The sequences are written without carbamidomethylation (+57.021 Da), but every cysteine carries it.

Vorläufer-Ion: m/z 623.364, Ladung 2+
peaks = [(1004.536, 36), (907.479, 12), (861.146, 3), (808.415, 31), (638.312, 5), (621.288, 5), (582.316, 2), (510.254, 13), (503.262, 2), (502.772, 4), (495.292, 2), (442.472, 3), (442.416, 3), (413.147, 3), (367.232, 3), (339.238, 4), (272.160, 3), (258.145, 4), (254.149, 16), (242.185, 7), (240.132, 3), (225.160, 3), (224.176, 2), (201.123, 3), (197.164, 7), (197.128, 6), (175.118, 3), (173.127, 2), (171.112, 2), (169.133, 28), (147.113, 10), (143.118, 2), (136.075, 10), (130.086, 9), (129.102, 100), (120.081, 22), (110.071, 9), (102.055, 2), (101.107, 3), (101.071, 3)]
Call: KLPVGIQSFEK (almost certain, 98%)
Modifications: none
Theoretical neutral mass: 1244.7129 Da
Matched intensity: 85%
Backbone bonds with an ion: 6 of 10
Observed mass: 1244.713 Da
Marked peaks:
101.071: Imm-Q
101.107: a1
102.055: Imm-E
120.081: Imm-F
129.102: y1-H2O
130.086: y1-NH3
143.118: int. GI-CO
147.113: y1
169.133: int. PV-CO
171.112: int. GI
197.128: int. PV
224.176: b2-H2O
225.160: b2-NH3
242.185: b2
254.149: int. PVG
258.145: y2-H2O
339.238: b3
367.232: int. LPVG
495.292: int. PVGIQ
502.772: y9++
510.254: y4
621.288: y5-NH3
638.312: y5
808.415: y7
907.479: y8
1004.536: y9

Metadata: Sample details: material: cell pellet. enzyme=trypsin. Measured on Q Exactive.